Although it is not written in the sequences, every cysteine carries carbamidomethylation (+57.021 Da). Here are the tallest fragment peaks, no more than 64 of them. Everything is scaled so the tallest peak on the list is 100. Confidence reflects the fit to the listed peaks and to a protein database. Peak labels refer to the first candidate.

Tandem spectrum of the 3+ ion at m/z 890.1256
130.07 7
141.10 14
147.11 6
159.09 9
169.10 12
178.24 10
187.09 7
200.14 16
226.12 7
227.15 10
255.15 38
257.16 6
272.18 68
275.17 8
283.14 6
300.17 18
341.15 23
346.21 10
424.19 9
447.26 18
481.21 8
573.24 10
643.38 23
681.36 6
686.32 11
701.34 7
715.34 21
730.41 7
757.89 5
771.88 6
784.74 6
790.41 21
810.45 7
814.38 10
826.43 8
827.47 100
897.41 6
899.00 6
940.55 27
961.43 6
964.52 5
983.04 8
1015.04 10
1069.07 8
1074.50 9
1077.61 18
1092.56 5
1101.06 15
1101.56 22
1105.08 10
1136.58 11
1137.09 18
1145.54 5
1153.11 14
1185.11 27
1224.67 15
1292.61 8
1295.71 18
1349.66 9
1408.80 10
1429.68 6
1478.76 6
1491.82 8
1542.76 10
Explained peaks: 141.10 is internal PA-CO; 147.11 is y1; 159.09 is immonium W; 169.10 is internal PA; 226.12 is internal PAG; 257.16 is y2-H2O; 272.18 is a2; 275.17 is y2; 300.17 is b2; 341.15 is internal PAGD; 346.21 is y3; 447.26 is y4; 643.38 is y6; 730.41 is y7; 790.41 is y22^3; 827.47 is y8; 899.00 is y16^2; 940.55 is y9; 964.52 is y17^2; 983.04 is y18-CH4SO^2; 1015.04 is y18^2; 1077.61 is y10; 1092.56 is y20-NH3^2; 1101.06 is y20^2; 1101.56 is y20^2 isotope; 1136.58 is y21^2; 1137.09 is y21^2 isotope; 1153.11 is y22-CH4SO^2; 1185.11 is y22^2; 1224.67 is y11; 1295.71 is y12; 1408.80 is y13
Proposed sequence: WLPAGDTMLQM[Oxidation]IAFHLPSPVTAQK - fairly confident, 90% / WLPAGDTM[Oxidation]LQMIAFHLPSPVTAQK - doubtful, 10%
The fragments leave the site open.
Mods: oxidation on M11; Formula: C122H190N30O33S2; Explained intensity: 66%; Bonds covered: 18 of 23; Protein match: Elongation factor 2 (eef-2, P29691); Residues: 337-360; Taxon: Caenorhabditis elegans; Observed mass: 2667.355 Da; Order not shown by the fragments: W1-L2, G5-D6, L9-M11, P19-V20

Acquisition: Taxonomy: Caenorhabditis elegans. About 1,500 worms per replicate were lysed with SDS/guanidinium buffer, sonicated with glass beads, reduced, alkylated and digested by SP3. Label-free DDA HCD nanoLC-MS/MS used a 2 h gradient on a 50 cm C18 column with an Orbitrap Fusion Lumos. Experimental condition: material: whole body; genotype: wild type; treatment: Escherichia coli OP50 (control); time: 12 h post L4 (young adult); medium: peptone-free medium plates. Digestion enzyme: trypsin. Measured on Orbitrap Fusion Lumos (HCD).